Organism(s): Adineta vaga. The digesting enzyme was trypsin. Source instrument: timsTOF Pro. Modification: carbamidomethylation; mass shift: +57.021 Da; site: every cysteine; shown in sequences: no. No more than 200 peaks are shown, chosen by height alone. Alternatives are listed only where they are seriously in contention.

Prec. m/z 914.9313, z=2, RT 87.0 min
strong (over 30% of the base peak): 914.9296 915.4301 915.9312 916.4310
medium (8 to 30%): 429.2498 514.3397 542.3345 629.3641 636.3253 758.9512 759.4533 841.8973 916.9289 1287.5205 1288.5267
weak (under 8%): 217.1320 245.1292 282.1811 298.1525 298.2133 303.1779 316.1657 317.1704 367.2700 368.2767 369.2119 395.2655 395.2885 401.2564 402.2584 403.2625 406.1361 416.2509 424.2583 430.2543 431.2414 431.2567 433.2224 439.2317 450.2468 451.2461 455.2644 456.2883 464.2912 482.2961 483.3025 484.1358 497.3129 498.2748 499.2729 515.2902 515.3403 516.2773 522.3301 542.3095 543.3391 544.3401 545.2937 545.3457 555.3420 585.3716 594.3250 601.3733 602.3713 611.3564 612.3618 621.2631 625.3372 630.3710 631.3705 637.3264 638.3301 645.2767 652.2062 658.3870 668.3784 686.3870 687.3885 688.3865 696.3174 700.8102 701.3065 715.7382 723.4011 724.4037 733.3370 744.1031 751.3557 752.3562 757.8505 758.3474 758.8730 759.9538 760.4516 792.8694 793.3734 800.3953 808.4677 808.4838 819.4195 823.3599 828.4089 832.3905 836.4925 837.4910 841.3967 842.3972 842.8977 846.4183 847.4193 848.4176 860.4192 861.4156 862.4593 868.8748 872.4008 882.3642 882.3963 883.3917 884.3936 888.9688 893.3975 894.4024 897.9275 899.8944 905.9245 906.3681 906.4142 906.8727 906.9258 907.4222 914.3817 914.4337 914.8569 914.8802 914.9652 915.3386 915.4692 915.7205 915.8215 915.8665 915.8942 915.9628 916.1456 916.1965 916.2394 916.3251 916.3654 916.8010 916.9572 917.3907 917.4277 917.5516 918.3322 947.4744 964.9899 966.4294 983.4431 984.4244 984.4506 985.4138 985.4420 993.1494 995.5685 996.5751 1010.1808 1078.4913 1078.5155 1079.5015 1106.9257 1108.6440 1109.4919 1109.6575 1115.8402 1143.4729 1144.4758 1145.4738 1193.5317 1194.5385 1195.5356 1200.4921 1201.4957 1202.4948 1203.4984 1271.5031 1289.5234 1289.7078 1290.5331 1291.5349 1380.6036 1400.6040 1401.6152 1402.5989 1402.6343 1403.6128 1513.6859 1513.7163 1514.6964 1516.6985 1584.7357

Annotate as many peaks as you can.
303.1779 is y2 | 450.2468 is y3 | 636.3253 is y4 | 751.3557 is y5 | 882.3963 is y6 | 983.4431 is y7 | 1143.4729 is y8 | 1200.4921 is y9 | 1287.5205 is y10 | 1400.6040 is y11 | 700.8102 is y11^2 | 1513.6859 is y12 | 1584.7357 is y13 | 792.8694 is y13^2 | 841.3967 is y14^2 | 245.1292 is b2 | 316.1657 is b3 | 429.2498 is b4 | 542.3345 is b5 | 629.3641 is b6 | 686.3870 is b7 | 846.4183 is b8 | 947.4744 is b9 | 1078.5155 is b10 | 1193.5317 is b11 | 433.2224 is y3-17 | 733.3370 is y5-18 | 832.3905 is y14-18^2 | 298.1525 is b3-18 | 611.3564 is b6-18 | 668.3784 is b7-18 | 828.4089 is b8-18 | 217.1320 is a2 | 401.2564 is a4 | 514.3397 is a5 | 601.3733 is a6 | 905.9245 is p-18^2 | 906.4142 is p-17^2 | 914.9296 is p^2 | 282.1811 is int(PAL) | 298.2133 is int(ALI) | 395.2655 is int(PALI) | 482.2961 is int(PALIS) | 317.1704 is b3 iso1 | 402.2584 is a4 iso1 | 430.2543 is b4 iso1 | 431.2567 is b4 iso2 | 451.2461 is y3 iso1 | 483.3025 is int(PALIS) iso1 | 515.3403 is a5 iso1 | 543.3391 is b5 iso1 | 544.3401 is b5 iso2 | 545.3457 is b5 iso3 | 602.3713 is a6 iso1 | 612.3618 is b6-18 iso1 | 630.3710 is b6 iso1 | 631.3705 is b6 iso2 | 637.3264 is y4 iso1 | 638.3301 is y4 iso2 | 687.3885 is b7 iso1 | 688.3865 is b7 iso2 | 701.3065 is y11^2 iso1 | 752.3562 is y5 iso1 | 793.3734 is y13^2 iso1 | 841.8973 is y14^2 iso1 | 842.3972 is y14^2 iso2 | 842.8977 is y14^2 iso3 | 847.4193 is b8 iso1 | 848.4176 is b8 iso2 | 883.3917 is y6 iso1 | 884.3936 is y6 iso2 | 915.4301 is p^2 iso1 | 984.4506 is y7 iso1 | 1144.4758 is y8 iso1 | 1145.4738 is y8 iso2 | 1194.5385 is b11 iso1 | 1195.5356 is b11 iso2 | 1201.4957 is y9 iso1 | 1202.4948 is y9 iso2 | 1203.4984 is y9 iso3 | 1288.5267 is y10 iso1 | 1289.5234 is y10 iso2 | 1290.5331 is y10 iso3 | 1401.6152 is y11 iso1

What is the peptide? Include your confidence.
1. FPALISGCTMDWFQR (99%)

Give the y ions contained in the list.
y2, y3, y4, y5, y6, y7, y8, y9, y10, y11, y12, y13 and y14.

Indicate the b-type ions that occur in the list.
b2, b3, b4, b5, b6, b7, b8, b9, b10 and b11.

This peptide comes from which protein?
AAA+ ATPase domain-containing protein (EDS130_LOCUS8074, A0A813XL64, Adineta ricciae), residues 3081 to 3095 (not unique: other genes encoding it, 6).

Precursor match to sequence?
Expected m/z 914.9291; deviation +2.4 ppm.